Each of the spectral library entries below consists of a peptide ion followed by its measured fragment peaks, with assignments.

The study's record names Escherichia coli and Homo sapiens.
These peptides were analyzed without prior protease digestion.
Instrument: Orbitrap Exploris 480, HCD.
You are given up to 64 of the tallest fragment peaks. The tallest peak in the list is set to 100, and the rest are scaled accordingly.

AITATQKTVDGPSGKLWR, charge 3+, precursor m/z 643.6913
pk 110.071 40.5
pk 116.071 7.6
pk 120.081 17.3
pk 129.102 100.0
pk 132.102 7.0
pk 136.076 28.1
pk 145.097 9.8 [int. TA-CO]
pk 157.134 90.7 [a2]
pk 161.092 12.9
pk 166.053 7.5
pk 167.019 8.6
pk 173.092 12.8 [int. TA]
pk 173.128 8.5
pk 175.119 7.0 [y1]
pk 185.129 30.9 [b2]
pk 197.129 7.2
pk 230.114 9.4 [int. TQ]
pk 240.134 7.6
pk 268.165 6.9 [b3-H2O]
pk 286.177 10.2 [b3]
pk 422.245 9.0 [y7^2+]
pk 450.757 26.9 [y8^2+]
pk 576.314 7.2
pk 582.316 16.2 [y16^3+]
pk 585.348 7.6 [y4-NH3]
pk 586.345 8.5
pk 600.860 9.0
pk 608.333 7.6 [y11^2+]
pk 613.343 26.0
pk 626.329 7.9
pk 627.359 8.0
pk 631.352 7.1
pk 634.856 7.1
pk 635.346 6.9
pk 637.673 9.8
pk 659.405 8.9 [y5]
pk 672.372 15.7 [y12^2+]
pk 673.321 7.5
pk 718.323 12.1
pk 722.387 6.9
pk 727.398 7.1 [y13-H2O^2+]
pk 728.393 8.4 [b15^2+]
pk 736.409 9.1 [y13^2+]
pk 746.432 12.4 [y6]
pk 751.395 7.0
pk 754.447 7.4
pk 766.407 9.0
pk 786.929 20.1 [y14^2+]
pk 794.771 7.7
pk 796.797 8.4
pk 822.450 19.0 [y15^2+]
pk 832.916 11.3
pk 843.484 13.9 [y7]
pk 845.436 16.9
pk 863.974 10.1 [y16-H2O^2+]
pk 864.462 14.4 [y16-NH3^2+]
pk 872.972 54.7 [y16^2+]
pk 874.460 9.1
pk 900.507 38.5 [y8]
pk 902.494 8.0
pk 1015.534 23.2 [y9]
pk 1029.556 7.2 [b10]
pk 1114.594 11.2 [y10]
pk 1215.649 21.3 [y11]
How sure: 99%

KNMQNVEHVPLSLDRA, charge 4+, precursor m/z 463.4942
pk 110.071 37.2 [immonium H]
pk 118.086 7.0
pk 120.081 14.5
pk 129.102 29.6
pk 136.076 4.9
pk 166.087 4.4
pk 173.128 17.1 [int. LS-CO]
pk 183.149 10.0
pk 201.123 4.4 [int. LS]
pk 209.140 4.5 [int. HV-CO]
pk 229.130 4.6 [y2-NH3]
pk 237.135 5.1 [int. HV]
pk 237.636 6.0 [y4^2+]
pk 246.156 20.5 [y2]
pk 249.098 5.9 [int. EH-H2O]
pk 255.110 4.0
pk 267.109 11.7 [int. EH]
pk 280.165 7.5 [int. PLS-H2O]
pk 281.154 3.8 [y5^2+]
pk 290.147 5.1
pk 298.178 5.3 [int. PLS]
pk 361.183 58.7 [y3]
pk 366.177 15.5 [int. VEH]
pk 371.705 4.4
pk 374.187 6.3 [b3]
pk 380.709 10.3
pk 391.213 5.6
pk 403.232 4.7
pk 419.081 5.9
pk 472.257 4.4
pk 474.270 46.7 [y4]
pk 477.235 9.1
pk 482.231 4.4 [b8-H2O^2+]
pk 482.720 20.2 [b8-NH3^2+]
pk 485.232 3.9
pk 490.264 9.1
pk 491.232 75.5 [b8^2+]
pk 502.248 4.6 [b4]
pk 526.770 11.5
pk 532.256 11.1 [b9-NH3^2+]
pk 540.767 45.8 [b9^2+]
pk 543.290 9.5 [y5-H2O]
pk 561.300 100.0 [y5]
pk 579.294 4.5
pk 586.338 9.2
pk 589.290 11.0 [b10^2+]
pk 599.256 6.4 [b5-NH3]
pk 599.834 4.8
pk 600.343 6.7
pk 613.342 11.8
pk 616.286 8.9 [b5]
pk 646.339 4.0
pk 674.384 6.0 [y6]
pk 675.373 4.1
pk 753.427 16.4 [y7-H2O]
pk 754.418 6.1
pk 771.436 30.3 [y7]
pk 827.376 5.7 [b7-NH3]
pk 844.398 26.3 [b7]
pk 870.505 4.6 [y8]
pk 964.431 4.4 [b8-NH3]
pk 981.462 14.6 [b8]
pk 982.452 6.4
pk 1080.527 12.6 [b9]
How sure: 99%

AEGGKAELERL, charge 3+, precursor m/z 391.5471
pk 110.071 20.4
pk 120.081 24.1
pk 129.102 100.0
pk 132.102 21.2 [y1]
pk 134.993 7.6
pk 136.076 15.4
pk 149.023 9.9
pk 155.082 22.8
pk 155.117 4.8
pk 157.133 4.8
pk 159.077 5.4
pk 166.086 4.3
pk 173.092 70.3 [a2]
pk 183.149 4.8
pk 186.124 19.2 [int. GK]
pk 201.087 22.9 [b2]
pk 201.122 4.0
pk 226.118 4.9
pk 233.095 4.0
pk 233.128 36.7
pk 243.146 7.1 [int. GGK]
pk 261.124 6.2
pk 288.202 6.9 [y2]
pk 291.690 4.7
pk 296.171 7.4
pk 314.182 13.7 [int. GGKA]
pk 340.731 4.5
pk 343.679 3.3
pk 354.178 3.9
pk 376.761 8.7
pk 385.259 6.4
pk 417.246 16.6 [y3]
pk 421.235 7.8
pk 425.209 6.9
pk 429.757 12.9 [y7^2+]
pk 430.236 10.6
pk 443.223 7.3 [b5]
pk 458.269 7.2 [y8^2+]
pk 477.772 3.5 [y9-H2O^2+]
pk 478.268 4.1 [y9-NH3^2+]
pk 479.292 3.5
pk 485.752 12.9
pk 486.777 53.3 [y9^2+]
pk 494.755 5.0
pk 512.769 3.5
pk 522.315 63.8
pk 530.330 26.4 [y4]
pk 530.847 3.8
pk 542.293 26.0 [y10-H2O^2+]
pk 546.285 4.0
pk 551.298 14.8 [y10^2+]
pk 554.250 3.7
pk 566.362 7.3
pk 608.905 5.4
pk 617.325 10.4
pk 622.902 17.8
pk 623.403 20.6
pk 641.364 5.9 [y5-H2O]
pk 659.372 44.9 [y5]
pk 679.439 4.0
pk 685.379 14.4
pk 686.351 14.2
pk 730.409 93.8 [y6]
pk 804.486 3.4
How sure: 99%